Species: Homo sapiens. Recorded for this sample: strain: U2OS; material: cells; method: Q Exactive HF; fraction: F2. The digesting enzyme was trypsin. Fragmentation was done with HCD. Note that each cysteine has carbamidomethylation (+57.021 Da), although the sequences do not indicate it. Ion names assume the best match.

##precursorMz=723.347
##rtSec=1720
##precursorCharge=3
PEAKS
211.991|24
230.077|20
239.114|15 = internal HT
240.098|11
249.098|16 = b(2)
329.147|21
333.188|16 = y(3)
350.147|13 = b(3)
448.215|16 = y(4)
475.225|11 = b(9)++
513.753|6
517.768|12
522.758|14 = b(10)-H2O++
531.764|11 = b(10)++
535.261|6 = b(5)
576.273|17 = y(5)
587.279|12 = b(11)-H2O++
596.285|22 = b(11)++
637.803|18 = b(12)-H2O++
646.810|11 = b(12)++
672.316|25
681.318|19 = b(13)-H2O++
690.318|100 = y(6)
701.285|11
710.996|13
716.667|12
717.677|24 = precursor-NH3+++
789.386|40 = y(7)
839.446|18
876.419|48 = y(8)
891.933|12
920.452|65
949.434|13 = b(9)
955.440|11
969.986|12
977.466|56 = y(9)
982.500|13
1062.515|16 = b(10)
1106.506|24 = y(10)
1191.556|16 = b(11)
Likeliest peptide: (pyro)-QHTGKPESTLETSVNQDTGR - secure, 99%
Elemental formula: C88H142N28O36; Calculated mass: 2167.0142 Da; Matched intensity: 66%; Bond coverage: 12 of 19; Protein: THAP domain-containing protein 5 (THAP5, Q7Z6K1); Position in protein: 171-190; Species: Homo sapiens; Order not fixed by the main ion series: Q1-H2, G4-K5, P6-T9, T18-R20